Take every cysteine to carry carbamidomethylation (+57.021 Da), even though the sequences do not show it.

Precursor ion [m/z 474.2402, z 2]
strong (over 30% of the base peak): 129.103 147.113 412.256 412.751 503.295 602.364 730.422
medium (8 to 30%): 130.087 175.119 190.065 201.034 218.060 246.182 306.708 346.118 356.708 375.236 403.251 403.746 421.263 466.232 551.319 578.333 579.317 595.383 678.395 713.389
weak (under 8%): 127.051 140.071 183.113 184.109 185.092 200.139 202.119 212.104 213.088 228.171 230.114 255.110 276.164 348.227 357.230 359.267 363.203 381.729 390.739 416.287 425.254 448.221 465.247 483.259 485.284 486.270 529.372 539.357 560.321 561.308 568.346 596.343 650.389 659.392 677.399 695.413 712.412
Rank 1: GCQVQSIR
Chance of being right: 99%
Elemental formula: C37H66N14O13S | Precursor mass error: +0.4 ppm | Intensity explained: 28% | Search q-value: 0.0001 | Protein's organism: Danio rerio | Observed mass: 946.466 Da | Residues the ladder does not order: G1-C2, S6-I7
Annotation: 175.119: y1, 375.236: y3, 503.295: y4, 602.364: y5, 730.422: y6, 218.060: b2, 346.118: b3, 485.284: y4-18, 486.270: y4-17, 712.412: y6-18, 713.389: y6-17, 356.708: y6-18^2, 190.065: a2

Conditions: This sample is of Danio rerio origin. The protease used was trypsin. Run on Q Exactive HF, fragmented with HCD.